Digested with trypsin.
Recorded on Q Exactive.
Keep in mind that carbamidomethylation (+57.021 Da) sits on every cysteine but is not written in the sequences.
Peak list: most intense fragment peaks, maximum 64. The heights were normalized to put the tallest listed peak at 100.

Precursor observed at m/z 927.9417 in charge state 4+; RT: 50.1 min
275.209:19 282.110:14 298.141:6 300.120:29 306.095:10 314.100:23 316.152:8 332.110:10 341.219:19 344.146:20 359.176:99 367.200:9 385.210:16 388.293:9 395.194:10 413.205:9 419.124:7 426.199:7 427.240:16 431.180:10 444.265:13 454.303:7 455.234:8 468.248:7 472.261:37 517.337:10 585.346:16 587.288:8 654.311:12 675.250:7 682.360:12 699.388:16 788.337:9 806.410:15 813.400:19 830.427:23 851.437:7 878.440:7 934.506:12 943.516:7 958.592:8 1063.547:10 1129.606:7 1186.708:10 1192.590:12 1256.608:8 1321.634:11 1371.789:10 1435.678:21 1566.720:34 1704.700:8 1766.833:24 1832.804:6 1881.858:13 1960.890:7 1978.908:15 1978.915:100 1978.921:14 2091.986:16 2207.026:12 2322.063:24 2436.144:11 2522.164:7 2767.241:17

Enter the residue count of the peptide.
Residues: 31.

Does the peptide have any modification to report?
Nope.

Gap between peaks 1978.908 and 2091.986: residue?
Measured gap 113.078 versus residue mass 113.084: a match to leucine or isoleucine (L/I).

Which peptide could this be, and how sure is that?
* MNLILNMIDESIDDLPDSIMNEEEKCEEIKK, 99%

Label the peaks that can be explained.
{"359.18": "b_3", "472.26": "b_4", "1566.72": "y_12", "300.12": "internal PDS", "1766.83": "y_14", "2322.06": "y_19", "314.10": "internal DES-H2O", "830.43": "b_7", "1435.68": "y_11", "344.15": "internal IDD", "341.22": "internal NLI", "813.40": "b_7-NH3", "275.21": "y_2", "2091.99": "y_17", "699.39": "b_6", "585.35": "b_5", "1978.91": "y_16", "806.41": "y_6", "282.11": "internal PDS-H2O", "444.27": "a_4", "1881.86": "y_15", "682.36": "b_6-NH3", "2207.03": "y_18", "934.51": "y_7", "1192.59": "y_9", "1321.63": "y_10", "332.11": "internal DES", "517.34": "y_4", "395.19": "y_6-NH3++", "431.18": "internal SIDD", "1063.55": "y_8", "413.21": "internal LPDS", "388.29": "y_3", "316.15": "internal SID", "455.23": "b_4-NH3", "1256.61": "b_11-H2O", "1960.89": "y_16-H2O", "454.30": "internal NLIL", "943.52": "b_8", "419.12": "internal CEE", "2522.16": "y_21", "298.14": "internal SID-H2O"}

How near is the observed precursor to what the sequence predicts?
Theory gives m/z 927.9395; the error is then +2.3 ppm.

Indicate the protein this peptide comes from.
Mediator of RNA polymerase II transcription subunit 21, putative (PF3D7_1126400, Q8IIA0), residues 113 to 143.

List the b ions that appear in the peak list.
b3, b4, b5, b6, b7 and b8.

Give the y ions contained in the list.
y2, y3, y4, y6, y7, y8, y9, y10, y11, y12, y14, y15, y16, y17, y18, y19 and y21.